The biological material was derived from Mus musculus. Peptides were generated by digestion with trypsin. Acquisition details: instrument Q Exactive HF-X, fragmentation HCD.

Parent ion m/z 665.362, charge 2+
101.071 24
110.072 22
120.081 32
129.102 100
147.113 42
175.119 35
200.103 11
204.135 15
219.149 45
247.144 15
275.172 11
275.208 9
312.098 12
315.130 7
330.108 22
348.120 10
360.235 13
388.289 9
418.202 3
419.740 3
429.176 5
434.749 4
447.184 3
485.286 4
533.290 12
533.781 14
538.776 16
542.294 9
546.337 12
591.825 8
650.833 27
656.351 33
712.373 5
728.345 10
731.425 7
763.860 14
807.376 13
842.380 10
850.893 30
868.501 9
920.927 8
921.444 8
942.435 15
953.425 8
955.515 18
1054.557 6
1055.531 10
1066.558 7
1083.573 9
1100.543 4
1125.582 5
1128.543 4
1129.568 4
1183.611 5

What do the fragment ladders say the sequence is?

The precursor appears at m/z 665.362 with charge 2+; its neutral mass is 1328.709 Da.

y-ion series, C-terminus onward, starting at 19.018 (water plus a proton):
y1 147.113: +128.095 = K
y2 275.208: +128.095 = K
y3 388.289: +113.081 = L/I
y? 731.425: +343.136 = an unassigned stretch
y? 868.501: +137.076 = H
y? 955.515: +87.014 = S
y? 1083.573: +128.058 = Q
MH+ exceeds the last y ion by 246.14, corresponding to a gap that may be F + V (this step gives no order)

For the b series, read from the N-terminus and start from a proton (1.007):
b2 247.144: +246.137 = a gap that may be F + V (this step gives no order)
b? 712.373: +465.229 = an unassigned stretch
b? 942.435: +230.062 = perhaps D + D
b? 1055.531: +113.096 = L/I
b? 1183.611: +128.080 = K
Interval from the last b ion to the full peptide (MH+ less H2O): 128.10 = K

Joining the ladders at b 712.373 and y 731.425: 113.07 = L/I

These steps get as far as <gap 246.137>QSHL<gap 230.062>LKK, leaving the gaps open. Each L may be isoleucine.

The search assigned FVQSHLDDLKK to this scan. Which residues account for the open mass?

246.137: FV, 246.137 by calculation
230.062: DD, 230.054 by calculation
The whole peptide comes to 1328.709 Da, against 1328.709 measured.

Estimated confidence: 0.99
What each peak is: 147.113 [y1], 275.208 [y2], 388.289 [y3], 731.425 [y6], 868.501 [y7], 434.749 [y7^2+], 955.515 [y8], 1083.573 [y9], 542.294 [y9^2+], 591.825 [y10^2+], 247.144 [b2], 712.373 [b6], 942.435 [b8], 1055.531 [b9], 1183.611 [b10], 129.102 [y1-H2O], 1066.558 [y9-NH3], 533.290 [y9-H2O^2+], 533.781 [y9-NH3^2+], 219.149 [a2], 656.351 [prec-H2O^2+], 101.071 [Imm-Q], 110.072 [Imm-H], 120.081 [Imm-F]